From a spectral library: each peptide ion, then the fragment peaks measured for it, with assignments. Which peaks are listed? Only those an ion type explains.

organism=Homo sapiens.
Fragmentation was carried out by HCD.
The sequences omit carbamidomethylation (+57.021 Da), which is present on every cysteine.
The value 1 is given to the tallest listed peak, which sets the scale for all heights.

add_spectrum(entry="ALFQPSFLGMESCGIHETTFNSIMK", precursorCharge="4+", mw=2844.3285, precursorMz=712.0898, mzs=np.array([101.072, 102.055, 104.053, 110.072, 120.081, 129.102, 130.086, 147.113, 157.097, 157.134, 161.075, 167.082, 185.092, 185.129, 189.069, 276.134, 278.153, 314.149, 332.160, 332.199, 380.192, 460.261, 478.270, 592.316, 604.292, 626.328, 689.348, 739.375, 769.360, 773.399, 791.407, 812.876, 868.391, 877.397, 941.474, 942.926, 962.923, 971.430, 1070.523, 1207.585]), intensities=np.array([0.117, 0.073, 0.267, 0.136, 1.000, 0.187, 0.094, 0.251, 0.073, 0.323, 0.115, 0.056, 0.085, 0.210, 0.085, 0.305, 0.271, 0.090, 0.121, 0.072, 0.070, 0.079, 0.081, 0.076, 0.108, 0.065, 0.063, 0.058, 0.081, 0.075, 0.135, 0.212, 0.117, 0.207, 0.136, 0.070, 0.062, 0.269, 0.147, 0.182]), label=["imm(Q)", "imm(E)", "imm(M)", "imm(H)", "imm(F)", "y1-H2O", "y1-NH3", "y1", "int(PS-CO)", "a2", "int(GM-CO)", "int(PS-H2O)", "int(PS)", "b2", "int(GM)", "int(FQ)", "y2", "int(PSF-H2O)", "int(PSF)", "b3", "int(IHE)", "b4", "y4", "y5", "y10++", "b6-H2O", "y12++", "y6", "y13++", "b7-H2O", "b7", "y14++", "y15-H2O++", "y15++", "y8", "y16++", "y17-NH3++", "y17++", "y9", "y10"])
Conf.: 99%

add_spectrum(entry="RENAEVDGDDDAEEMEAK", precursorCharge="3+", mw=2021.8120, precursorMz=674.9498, mzs=np.array([129.104, 130.088, 145.063, 147.115, 173.058, 200.142, 201.090, 203.069, 215.106, 218.153, 231.064, 259.095, 261.093, 288.086, 316.118, 329.186, 330.132, 347.196, 400.199, 403.115, 443.241, 471.239, 478.240, 572.286, 589.272, 600.283, 607.286, 671.361, 699.352, 718.318, 736.330, 797.348, 807.367, 814.383, 871.409, 922.398, 968.416, 986.432, 1037.420, 1101.463, 1152.443, 1209.476, 1216.486, 1324.512]), intensities=np.array([0.068, 0.031, 0.021, 0.108, 0.100, 0.018, 0.054, 0.019, 0.112, 0.203, 0.063, 0.025, 0.054, 0.147, 0.021, 0.090, 0.021, 0.090, 0.075, 0.103, 0.075, 0.212, 0.159, 0.101, 0.030, 1.000, 0.217, 0.109, 0.456, 0.046, 0.303, 0.017, 0.194, 0.260, 0.056, 0.141, 0.019, 0.064, 0.107, 0.023, 0.053, 0.065, 0.085, 0.105]), label=["y1-H2O", "y1-NH3", "int(DG-CO)", "y1", "int(DG)", "y2-H2O", "int(AE)", "int(DD-CO)", "int(VD)", "y2", "int(DD)", "int(EE)", "int(EM)", "int(DGD)", "int(DAE)", "y3-H2O", "int(AEE)", "y3", "b3", "int(DGDD)", "a4", "b4", "y4", "a5", "y5-H2O", "b5", "y5", "a6", "b6", "y6-H2O", "y6", "b7-NH3", "y7", "b7", "b8", "y8", "b9-H2O", "b9", "y9", "b10", "y10", "y11", "b11", "y12"])
Conf.: 99%